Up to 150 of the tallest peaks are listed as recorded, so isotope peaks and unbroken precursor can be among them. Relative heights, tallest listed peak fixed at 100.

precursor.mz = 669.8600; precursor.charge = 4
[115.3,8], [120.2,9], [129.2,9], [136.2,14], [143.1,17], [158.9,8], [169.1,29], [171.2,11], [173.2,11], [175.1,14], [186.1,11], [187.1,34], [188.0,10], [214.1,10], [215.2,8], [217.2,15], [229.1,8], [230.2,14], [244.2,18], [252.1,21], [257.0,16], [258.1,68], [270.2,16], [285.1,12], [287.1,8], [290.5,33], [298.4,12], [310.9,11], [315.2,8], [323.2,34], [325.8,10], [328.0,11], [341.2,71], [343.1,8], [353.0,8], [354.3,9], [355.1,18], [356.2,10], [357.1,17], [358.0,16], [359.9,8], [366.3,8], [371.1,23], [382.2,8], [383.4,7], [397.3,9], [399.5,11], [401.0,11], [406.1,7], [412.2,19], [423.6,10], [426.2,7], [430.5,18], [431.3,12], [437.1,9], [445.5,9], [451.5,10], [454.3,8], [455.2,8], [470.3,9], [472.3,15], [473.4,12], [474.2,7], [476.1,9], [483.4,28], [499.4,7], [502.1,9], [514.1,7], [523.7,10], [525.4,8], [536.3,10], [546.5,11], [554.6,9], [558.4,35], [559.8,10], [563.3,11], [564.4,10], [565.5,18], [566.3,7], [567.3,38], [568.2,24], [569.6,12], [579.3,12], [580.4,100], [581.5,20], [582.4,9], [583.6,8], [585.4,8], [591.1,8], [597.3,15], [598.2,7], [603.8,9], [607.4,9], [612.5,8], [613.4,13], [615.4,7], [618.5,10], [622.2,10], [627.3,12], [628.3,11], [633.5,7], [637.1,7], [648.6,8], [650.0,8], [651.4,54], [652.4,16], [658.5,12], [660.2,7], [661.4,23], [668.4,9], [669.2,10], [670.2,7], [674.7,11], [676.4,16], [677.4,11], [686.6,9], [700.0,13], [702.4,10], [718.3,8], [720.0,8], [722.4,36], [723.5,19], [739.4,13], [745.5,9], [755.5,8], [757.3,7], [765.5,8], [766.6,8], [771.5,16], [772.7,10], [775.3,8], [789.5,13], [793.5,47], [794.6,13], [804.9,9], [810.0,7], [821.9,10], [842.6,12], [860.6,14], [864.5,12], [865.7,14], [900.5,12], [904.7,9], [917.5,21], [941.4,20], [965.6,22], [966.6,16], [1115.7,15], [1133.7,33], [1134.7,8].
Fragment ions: 244.2 y(2), 341.2 y(3), 412.2 y(4), 483.4 y(5), 580.4 y(6), 651.4 y(7), 722.4 y(8), 793.5 y(9), 864.5 y(10), 965.6 y(11), 1133.7 y(13), 567.3 y(13)++, 258.1 b(2), 472.3 b(4), 676.4 b(6), 789.5 b(7), 917.5 b(9), 129.2 y(1)-H2O, 323.2 y(3)-H2O, 563.3 y(6)-NH3, 771.5 b(7)-H2O, 230.2 a(2), 120.2 immonium F, 581.5 y(6) isotope, 652.4 y(7) isotope, 723.5 y(8) isotope, 794.6 y(9) isotope, 966.6 y(11) isotope, 1134.7 y(13) isotope
Best match: AWLTGFLAGLDAAAGQPATAAAAPAAPPK - high, 99%
Formula: C123H190N32O35
Calculated mass: 2675.4071 Da
Matched intensity: 37%

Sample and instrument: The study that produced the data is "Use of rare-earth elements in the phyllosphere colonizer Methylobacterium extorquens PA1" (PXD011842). Sample species: Methylorubrum extorquens PA1. The sample: strain: PA1; material: bacterial cells. Enzyme used for proteolysis: trypsin. The instrument was Orbitrap Fusion, and the fragmentation method was HCD. Fragment m/z values are accurate only to about 0.5.